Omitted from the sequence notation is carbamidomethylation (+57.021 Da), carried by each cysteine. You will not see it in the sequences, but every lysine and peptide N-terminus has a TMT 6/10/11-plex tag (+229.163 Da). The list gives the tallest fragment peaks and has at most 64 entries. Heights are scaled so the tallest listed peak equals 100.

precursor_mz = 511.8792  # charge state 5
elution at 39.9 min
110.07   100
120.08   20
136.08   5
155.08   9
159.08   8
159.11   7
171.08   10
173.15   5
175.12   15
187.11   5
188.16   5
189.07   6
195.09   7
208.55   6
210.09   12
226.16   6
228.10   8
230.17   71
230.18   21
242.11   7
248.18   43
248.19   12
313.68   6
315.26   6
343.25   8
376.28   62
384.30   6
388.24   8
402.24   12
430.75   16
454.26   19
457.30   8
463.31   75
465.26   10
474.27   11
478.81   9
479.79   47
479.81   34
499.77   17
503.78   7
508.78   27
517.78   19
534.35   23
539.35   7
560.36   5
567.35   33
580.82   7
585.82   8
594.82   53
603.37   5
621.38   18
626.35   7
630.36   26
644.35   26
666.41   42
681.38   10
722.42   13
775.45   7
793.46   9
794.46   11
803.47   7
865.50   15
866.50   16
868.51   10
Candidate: SHLVHGSSPGVMGTSVATSASK
Confidence in the match: almost certain, 99%
Elemental formula: C103[13C]8H185N29[15N]2O35S
Calculated monoisotopic mass: 2554.3579 Da
Error: +0.7 ppm
Intensity explained: 63%
Cleavages seen: 15 of 21
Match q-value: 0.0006
Source protein: Nuclear pore complex protein Nup214 (NUP214, P35658)
Protein's organism: Homo sapiens
Precursor neutral mass: 2554.360 Da
Fragment matches:
110.07	imm H
155.08	internal-PG
159.08	internal-GT
159.11	internal-SV-CO
187.11	internal-SV
189.07	internal-MG
195.09	internal-HG
230.17	whole tag
242.11	internal-SPG
376.28	y1
402.24	b5^2+
430.75	b6^2+
454.26	b2
463.31	y2
465.26	b7-H2O^2+
474.27	b7^2+
508.78	b8-H2O^2+
517.78	b8^2+
534.35	y3
539.35	a3
567.35	b3
585.82	b10-H2O^2+
594.82	b10^2+
603.37	y4-H2O
621.38	y4
644.35	b11^2+
666.41	b4
722.42	y5
775.45	y6-H2O
793.46	y6
803.47	b5

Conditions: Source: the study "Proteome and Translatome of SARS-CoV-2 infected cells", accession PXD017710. The sample was obtained from Homo sapiens. Sample conditions: run type: fraction series; material: cells; fraction: 8. Digestion of the proteins employed trypsin. Instrument: Q Exactive HF; fragmentation: HCD.